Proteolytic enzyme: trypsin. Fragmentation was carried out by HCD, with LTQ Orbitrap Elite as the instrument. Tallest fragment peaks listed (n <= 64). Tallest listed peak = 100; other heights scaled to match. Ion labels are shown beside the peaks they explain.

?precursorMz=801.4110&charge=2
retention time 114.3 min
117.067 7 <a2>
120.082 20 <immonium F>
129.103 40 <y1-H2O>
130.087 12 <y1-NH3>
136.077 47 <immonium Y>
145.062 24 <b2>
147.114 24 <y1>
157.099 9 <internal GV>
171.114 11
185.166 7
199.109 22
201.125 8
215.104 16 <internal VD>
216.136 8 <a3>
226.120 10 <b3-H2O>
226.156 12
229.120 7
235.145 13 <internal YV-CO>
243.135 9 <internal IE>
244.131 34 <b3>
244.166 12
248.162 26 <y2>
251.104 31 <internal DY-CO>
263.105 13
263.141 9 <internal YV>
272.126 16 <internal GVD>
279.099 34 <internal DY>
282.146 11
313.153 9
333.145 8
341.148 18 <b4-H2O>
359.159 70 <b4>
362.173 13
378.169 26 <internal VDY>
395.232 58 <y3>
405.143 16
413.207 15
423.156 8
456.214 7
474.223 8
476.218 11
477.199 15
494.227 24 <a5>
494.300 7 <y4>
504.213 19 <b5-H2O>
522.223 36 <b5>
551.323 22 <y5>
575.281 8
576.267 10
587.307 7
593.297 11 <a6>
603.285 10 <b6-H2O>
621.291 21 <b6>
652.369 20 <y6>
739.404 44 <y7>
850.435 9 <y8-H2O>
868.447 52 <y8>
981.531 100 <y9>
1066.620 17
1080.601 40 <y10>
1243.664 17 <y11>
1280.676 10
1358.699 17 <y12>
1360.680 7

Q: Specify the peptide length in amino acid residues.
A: Residues: 15.

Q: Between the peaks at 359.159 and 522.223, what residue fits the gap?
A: A residue mass of 163.063, that of tyrosine (Y), matches the observed gap of 163.064.

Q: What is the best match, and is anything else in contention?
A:
#1 SGVDYVIESTGVFTK (high, 99%)

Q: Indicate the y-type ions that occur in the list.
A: y1, y2, y3, y4, y5, y6, y7, y8, y9, y10, y11 and y12.

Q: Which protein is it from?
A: Glyceraldehyde-3-phosphate dehydrogenase (TDH3, Q5ADM7), residues 89 to 103.

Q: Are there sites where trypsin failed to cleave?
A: Count: 0.

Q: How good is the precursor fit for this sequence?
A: theoretical_mz=801.4065; error=+5.6 ppm.